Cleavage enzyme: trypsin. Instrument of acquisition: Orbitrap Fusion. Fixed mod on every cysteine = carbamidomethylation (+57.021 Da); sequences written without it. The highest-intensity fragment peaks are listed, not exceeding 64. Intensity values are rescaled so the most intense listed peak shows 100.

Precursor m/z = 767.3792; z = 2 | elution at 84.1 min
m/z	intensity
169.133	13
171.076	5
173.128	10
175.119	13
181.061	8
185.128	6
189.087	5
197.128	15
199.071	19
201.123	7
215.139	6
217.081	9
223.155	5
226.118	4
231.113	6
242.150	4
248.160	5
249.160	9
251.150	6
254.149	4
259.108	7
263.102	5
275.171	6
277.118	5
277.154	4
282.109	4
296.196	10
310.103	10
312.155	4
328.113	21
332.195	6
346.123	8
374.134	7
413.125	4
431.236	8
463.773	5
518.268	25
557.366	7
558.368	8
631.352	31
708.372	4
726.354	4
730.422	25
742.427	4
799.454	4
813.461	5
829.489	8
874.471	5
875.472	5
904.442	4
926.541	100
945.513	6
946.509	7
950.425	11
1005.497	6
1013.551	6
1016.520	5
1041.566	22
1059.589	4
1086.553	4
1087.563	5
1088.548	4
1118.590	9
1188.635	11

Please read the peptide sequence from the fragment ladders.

The precursor ion (m/z 767.3792, charge 2+) has a neutral mass of 1532.744 Da.

y series, reading in from the C-terminus, initial value water plus a proton (19.018):
y1 175.119: +156.101 = R
y? 431.236: +256.117 = a gap consistent with Q + Q
y? 518.268: +87.032 = S
y? 631.352: +113.084 = L/I
y? 730.422: +99.070 = V
y? 829.489: +99.067 = V
y? 926.541: +97.052 = P
y? 1041.566: +115.025 = D
y? 1188.635: +147.069 = F
Gap from the last y ion to MH+: 345.12 = a stretch of undetermined residues

Beginning at a proton (1.007), read the b ions from the N-terminus:
b2 217.081: +216.074 = a gap consistent with D + T, or E + S
b3 346.123: +129.042 = E

Together the steps give [216.074 Da]EFDPVVLS[256.117 Da]R, with each open stretch written as its mass. Leu and Ile weigh the same, so both are written L.

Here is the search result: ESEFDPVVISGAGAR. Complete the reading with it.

216.074 = ES (calculated 216.075)
256.117 = GAGA (calculated 256.117)
Peptide mass: 1532.747 Da (calculated).

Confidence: 0.99
Interpreted peaks: PV-CO internal (169.133) | IS-CO internal (173.128) | y_1 (175.119) | a_2 (189.087) | PV internal (197.128) | b_2-H2O (199.071) | IS internal (201.123) | b_2 (217.081) | EF-H2O internal (259.108) | FD internal (263.102) | EF internal (277.118) | PVV internal (296.196) | DPV internal (312.155) | b_3-H2O (328.113) | b_3 (346.123) | y_5 (431.236) | y_10^2+ (463.773) | y_6 (518.268) | y_7 (631.352) | y_8 (730.422) | y_9 (829.489) | y_10 (926.541) | y_11 (1041.566) | y_12 (1188.635)